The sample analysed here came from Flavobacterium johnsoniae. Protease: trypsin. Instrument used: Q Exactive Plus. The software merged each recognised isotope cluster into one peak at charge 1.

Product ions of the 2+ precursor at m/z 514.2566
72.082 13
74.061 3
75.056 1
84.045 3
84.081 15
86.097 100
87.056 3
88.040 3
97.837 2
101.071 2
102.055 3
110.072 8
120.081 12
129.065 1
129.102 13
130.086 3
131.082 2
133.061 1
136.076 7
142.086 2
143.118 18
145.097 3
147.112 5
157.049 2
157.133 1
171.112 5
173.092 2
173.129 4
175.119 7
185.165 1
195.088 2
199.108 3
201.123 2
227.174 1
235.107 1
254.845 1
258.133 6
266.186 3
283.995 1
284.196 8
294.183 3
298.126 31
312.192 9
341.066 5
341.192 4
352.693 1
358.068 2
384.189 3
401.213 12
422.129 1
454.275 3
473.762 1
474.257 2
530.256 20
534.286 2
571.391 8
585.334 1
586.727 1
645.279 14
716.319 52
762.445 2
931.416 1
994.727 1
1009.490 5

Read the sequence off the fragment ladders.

With m/z 514.2566 and charge 2+, the precursor has a neutral mass of 1026.499 Da.

From the C-terminus, the y series, with water plus one proton (19.018) as its origin:
y1 175.119: +156.101 = R
y3 401.213: +226.094 = tentatively E + P, order unknown
y4 530.256: +129.043 = E
y5 645.279: +115.023 = D
y6 716.319: +71.040 = A
Interval from the last y ion to the full peptide (MH+): 311.19 = an unread stretch

b series, reading in from the N-terminus, initial value a proton (1.007):
b1 142.086: +141.079 = L/I with the terminal +27.99
b2 199.108: +57.022 = G
b3 312.192: +113.084 = L/I

Partial sequence: (+27.99)-LGLADE{226.094}R. Leu and Ile weigh the same, so both are written L.

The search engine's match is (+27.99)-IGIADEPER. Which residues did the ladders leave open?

226.094 Da is PE, whose residues add up to 226.095.
Its calculated mass is 1026.498 Da, and the precursor gives 1026.499.

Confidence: 85%
Fragment annotation: 84.045 is imm(E-H2O) | 86.097 is imm(L/I) | 88.040 is imm(D) | 102.055 is imm(E) | 142.086 is b1+ | 171.112 is a2+ | 175.119 is y1+ | 199.108 is b2+ | 284.196 is a3+ | 294.183 is b3-H2O+ | 312.192 is b3+ | 384.189 is y3-NH3+ | 401.213 is y3+ | 530.256 is y4+ | 645.279 is y5+ | 716.319 is y6+